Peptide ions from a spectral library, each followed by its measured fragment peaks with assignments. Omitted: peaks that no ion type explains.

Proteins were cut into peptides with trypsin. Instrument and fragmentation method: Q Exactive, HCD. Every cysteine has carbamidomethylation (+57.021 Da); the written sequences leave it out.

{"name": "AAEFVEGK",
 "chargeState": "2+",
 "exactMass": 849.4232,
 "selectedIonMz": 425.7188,
 "mzs": [72.081,84.044,84.081,102.055,115.087,120.081,129.102,130.086,143.082,147.113,173.092,186.124,201.086,201.123,204.135,229.119,249.123,272.125,277.118,315.167,333.177,358.175,376.187,432.246,579.314,690.344,708.357],
 "intensities": [576,300,179,311,1000,276,304,199,719,346,124,64,104,43,390,45,73,74,124,257,252,71,41,198,223,76,137],
 "assignment": ["imm V","imm E-H2O","imm K-NH3","imm E","a2","imm F","y1-H2O","y1-NH3","b2","y1","internal-AE-CO","y2-H2O","internal-AE","internal-VE-CO","y2","internal-VE","internal-EF-CO","b3","internal-EF","y3-H2O","y3","internal-EFV-H2O","internal-EFV","y4","y5","y6-H2O","y6"]}
Probability correct: 0.99